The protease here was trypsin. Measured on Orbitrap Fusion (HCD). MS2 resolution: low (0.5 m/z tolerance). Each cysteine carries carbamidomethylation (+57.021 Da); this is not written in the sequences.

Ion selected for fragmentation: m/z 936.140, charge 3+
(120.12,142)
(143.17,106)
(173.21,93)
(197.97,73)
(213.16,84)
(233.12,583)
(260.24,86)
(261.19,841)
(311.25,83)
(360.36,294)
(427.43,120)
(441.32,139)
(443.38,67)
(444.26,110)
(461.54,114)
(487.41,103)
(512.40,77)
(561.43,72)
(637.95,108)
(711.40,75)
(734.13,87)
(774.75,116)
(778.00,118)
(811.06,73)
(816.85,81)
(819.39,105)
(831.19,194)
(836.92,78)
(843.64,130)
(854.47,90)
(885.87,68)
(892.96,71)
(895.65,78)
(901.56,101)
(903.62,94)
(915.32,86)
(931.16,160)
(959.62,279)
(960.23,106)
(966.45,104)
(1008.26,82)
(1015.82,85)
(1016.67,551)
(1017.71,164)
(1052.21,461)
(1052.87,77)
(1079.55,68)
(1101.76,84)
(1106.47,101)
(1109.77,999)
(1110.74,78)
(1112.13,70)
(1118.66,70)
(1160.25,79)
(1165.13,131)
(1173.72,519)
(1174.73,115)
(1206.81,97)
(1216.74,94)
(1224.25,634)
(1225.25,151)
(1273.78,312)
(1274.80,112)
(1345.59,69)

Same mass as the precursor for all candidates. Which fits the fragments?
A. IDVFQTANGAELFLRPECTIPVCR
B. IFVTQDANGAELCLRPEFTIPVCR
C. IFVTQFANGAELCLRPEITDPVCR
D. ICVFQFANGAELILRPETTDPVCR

The answer is IFVTQDANGAELCLRPEFTIPVCR, option B.

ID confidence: confident, 99%
Fragment annotation:
imm F: 120.12
a2: 233.12
b2: 261.19
b3: 360.36
b4-H2O: 443.38
b4: 461.54
a5: 561.43
y10++: 637.95
y12++: 774.75
y21+++: 816.85
y13++: 831.19
y14++: 895.65
y15++: 931.16
y16++: 959.62
y17++: 1016.67
y18++: 1052.21
y19++: 1109.77
y9: 1118.66
y20++: 1173.72
y21++: 1224.25
y22++: 1273.78